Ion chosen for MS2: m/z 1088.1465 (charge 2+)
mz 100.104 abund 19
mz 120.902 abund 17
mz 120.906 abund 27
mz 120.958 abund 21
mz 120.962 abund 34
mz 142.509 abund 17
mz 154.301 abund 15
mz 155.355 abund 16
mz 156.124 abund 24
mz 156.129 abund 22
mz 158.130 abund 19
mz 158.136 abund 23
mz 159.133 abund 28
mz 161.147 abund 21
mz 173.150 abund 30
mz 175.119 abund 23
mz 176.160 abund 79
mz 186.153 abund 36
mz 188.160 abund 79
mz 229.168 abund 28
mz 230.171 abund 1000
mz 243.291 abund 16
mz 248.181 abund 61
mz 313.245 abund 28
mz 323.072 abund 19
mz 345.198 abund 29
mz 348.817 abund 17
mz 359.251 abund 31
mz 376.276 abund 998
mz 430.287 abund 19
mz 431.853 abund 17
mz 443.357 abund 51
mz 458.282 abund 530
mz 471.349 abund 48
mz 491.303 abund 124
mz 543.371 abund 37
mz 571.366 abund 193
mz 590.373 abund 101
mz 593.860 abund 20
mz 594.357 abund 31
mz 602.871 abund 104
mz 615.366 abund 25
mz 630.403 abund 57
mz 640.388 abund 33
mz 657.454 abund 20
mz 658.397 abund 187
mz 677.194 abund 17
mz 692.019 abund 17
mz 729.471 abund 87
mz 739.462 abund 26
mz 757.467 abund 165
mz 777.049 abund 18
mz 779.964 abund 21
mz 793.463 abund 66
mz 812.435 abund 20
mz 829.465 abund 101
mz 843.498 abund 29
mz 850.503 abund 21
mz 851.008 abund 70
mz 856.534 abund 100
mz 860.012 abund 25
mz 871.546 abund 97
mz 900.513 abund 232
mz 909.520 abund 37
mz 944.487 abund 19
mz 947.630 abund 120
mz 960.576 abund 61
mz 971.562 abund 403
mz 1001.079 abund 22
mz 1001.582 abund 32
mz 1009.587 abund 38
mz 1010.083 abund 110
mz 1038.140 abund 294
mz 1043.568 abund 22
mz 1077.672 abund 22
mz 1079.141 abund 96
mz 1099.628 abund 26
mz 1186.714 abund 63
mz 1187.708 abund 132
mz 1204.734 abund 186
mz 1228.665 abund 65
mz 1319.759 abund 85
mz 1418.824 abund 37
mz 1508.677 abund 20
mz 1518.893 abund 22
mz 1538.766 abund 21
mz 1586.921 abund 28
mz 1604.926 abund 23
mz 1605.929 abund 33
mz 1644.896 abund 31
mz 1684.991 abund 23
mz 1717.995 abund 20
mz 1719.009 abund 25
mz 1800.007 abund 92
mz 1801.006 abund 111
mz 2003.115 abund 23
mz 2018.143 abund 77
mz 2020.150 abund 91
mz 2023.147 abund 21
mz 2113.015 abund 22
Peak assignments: y1 at 376.276 | y2 at 491.303 | y3 at 590.373 | y4 at 947.630 | y6 at 1204.734 | y6++ at 602.871 | y7 at 1319.759 | y8 at 1418.824 | y10 at 1604.926 | b1 at 458.282 | b2 at 571.366 | b3 at 658.397 | b4 at 757.467 | b5 at 856.534 | b6 at 971.562 | b7 at 1099.628 | b8 at 1228.665 | b9++ at 793.463 | b10 at 1684.991 | b11 at 1800.007 | b11++ at 900.513 | y1-NH3 at 359.251 | y6-H2O at 1186.714 | y6-NH3 at 1187.708 | y6-H2O++ at 593.860 | y6-NH3++ at 594.357 | y10-H2O at 1586.921 | y11-H2O++ at 850.503 | b3-H2O at 640.388 | b4-H2O at 739.462 | a1 at 430.287 | a2 at 543.371 | a3 at 630.403 | a4 at 729.471 | precursor-H2O++ at 1079.141 | internal-QEK(tmt) at 615.366 | tag ion at 230.171 | y10 M+1 at 1605.929 | b11 M+1 at 1801.006
Rank 1: (tmt)-K(succ)LSVVDQEK(tmt)VDK(tmt)
Probability correct: 90%
Lower-ranked matches: n/a
PTMs: a TMT 6/10/11-plex tag on the N-terminus, succinylation on K1, a TMT 6/10/11-plex tag on K9 and a TMT 6/10/11-plex tag on K12
Elemental formula: C88[13C]12H170N19[15N]3O30
Calculated monoisotopic mass: 2174.2767 Da
Bond coverage: 11 of 11
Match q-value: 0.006
Protein match: Beta-enolase (Eno3, P21550)
Location: 81-92
Species: Mus musculus

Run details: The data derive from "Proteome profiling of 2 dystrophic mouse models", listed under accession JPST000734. Material from Mus musculus was analysed. Recorded for this sample: strain: C57BL/6 background; material: tibialis anterior muscle; health: mixed: healthy and Duchenne muscular dystrophy models; time: 80 weeks of age; multiplexed genotypes: wild type, mdx, mdx52 (3 mice each); fraction: IEF fraction 40. Protease used: trypsin. Measured on Q Exactive (HCD).